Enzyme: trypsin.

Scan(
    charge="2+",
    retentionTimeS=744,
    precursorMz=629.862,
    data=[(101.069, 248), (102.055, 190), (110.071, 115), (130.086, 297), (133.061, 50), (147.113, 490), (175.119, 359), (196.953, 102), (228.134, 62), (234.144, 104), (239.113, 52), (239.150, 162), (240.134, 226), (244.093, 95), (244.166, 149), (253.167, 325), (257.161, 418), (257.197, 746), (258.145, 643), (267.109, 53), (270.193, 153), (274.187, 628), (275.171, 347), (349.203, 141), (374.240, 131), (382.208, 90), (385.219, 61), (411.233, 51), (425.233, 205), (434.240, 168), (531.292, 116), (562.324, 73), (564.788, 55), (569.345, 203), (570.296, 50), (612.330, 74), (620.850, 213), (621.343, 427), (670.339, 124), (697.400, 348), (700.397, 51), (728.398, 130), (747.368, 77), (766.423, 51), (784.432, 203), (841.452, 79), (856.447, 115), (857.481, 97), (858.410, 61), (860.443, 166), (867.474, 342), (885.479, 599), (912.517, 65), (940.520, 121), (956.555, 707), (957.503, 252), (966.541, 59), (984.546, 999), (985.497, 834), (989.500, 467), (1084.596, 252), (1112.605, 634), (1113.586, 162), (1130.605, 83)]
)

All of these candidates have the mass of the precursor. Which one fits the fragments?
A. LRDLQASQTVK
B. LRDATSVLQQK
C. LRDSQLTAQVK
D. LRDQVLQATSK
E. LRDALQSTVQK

It's E: LRDALQSTVQK. The b and y ions that match come to 8 for A, 6 for B, 6 for C, 5 for D and 13 for E.

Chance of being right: 0.99
Fragment matches:
130.09: y1-NH3
147.11: y1
228.13: internal VQ
253.17: b2-NH3
257.16: y2-H2O
258.15: y2-NH3
270.19: b2
275.17: y2
349.20: b6++
374.24: y3
385.22: b3
434.24: b8-H2O++
562.32: y5
569.35: b5
620.85: precursor-H2O++
621.34: precursor-NH3++
697.40: b6
766.42: b7-H2O
784.43: b7
857.48: a8
867.47: b8-H2O
885.48: b8
956.56: a9
966.54: b9-H2O
984.55: b9
1112.61: b10
Likely also present: LREISEQEVR, charge 2, m/z 629.84; its peaks: y1 175.12, y2 274.19, y4 531.29, b6 728.40, y6 747.37, b7 856.45, y7 860.44, b8 985.50